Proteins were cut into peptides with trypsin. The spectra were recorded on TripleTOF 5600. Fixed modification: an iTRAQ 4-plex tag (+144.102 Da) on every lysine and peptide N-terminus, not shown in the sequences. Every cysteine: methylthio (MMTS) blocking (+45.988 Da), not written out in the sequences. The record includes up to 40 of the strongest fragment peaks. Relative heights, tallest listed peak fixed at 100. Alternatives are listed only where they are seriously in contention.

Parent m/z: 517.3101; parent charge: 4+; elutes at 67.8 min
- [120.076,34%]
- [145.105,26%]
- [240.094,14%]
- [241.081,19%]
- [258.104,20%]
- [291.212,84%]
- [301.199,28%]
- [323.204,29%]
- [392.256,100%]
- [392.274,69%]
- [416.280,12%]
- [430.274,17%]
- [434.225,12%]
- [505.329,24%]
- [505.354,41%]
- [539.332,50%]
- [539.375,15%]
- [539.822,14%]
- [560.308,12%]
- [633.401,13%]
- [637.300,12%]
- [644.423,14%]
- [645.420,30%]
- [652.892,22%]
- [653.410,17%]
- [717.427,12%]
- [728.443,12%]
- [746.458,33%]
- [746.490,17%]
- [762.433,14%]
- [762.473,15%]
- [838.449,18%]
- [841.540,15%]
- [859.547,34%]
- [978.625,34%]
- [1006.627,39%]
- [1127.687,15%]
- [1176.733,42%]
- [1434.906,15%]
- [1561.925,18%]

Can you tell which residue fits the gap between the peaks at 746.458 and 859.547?
The interval measures 113.089 and matches leucine or isoleucine (L/I), residue mass 113.084.

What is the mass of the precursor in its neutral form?
By the relation M = (m/z − 1.00728) × 4, M is 2065.211 Da.

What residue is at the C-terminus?
Lysine (K).

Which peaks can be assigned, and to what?
291.21 (y1) | 392.26 (y2) | 430.27 (b5 2+) | 505.35 (y3) | 539.33 (b7 2+) | 633.40 (y4) | 645.42 (b3) | 652.89 (b9 2+) | 717.43 (b10 2+) | 728.44 (b4-H2O) | 746.46 (b4) | 762.43 (y5) | 841.54 (b5-H2O) | 859.55 (b5) | 978.63 (a6) | 1006.63 (b6) | 1176.73 (b8)

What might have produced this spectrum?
{"LKDTIFAVQEQLTK": "99%"}

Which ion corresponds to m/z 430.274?
The signal at m/z 430.274 is annotated b5 2+: the first 5 residues (LKDTI), charge 2+.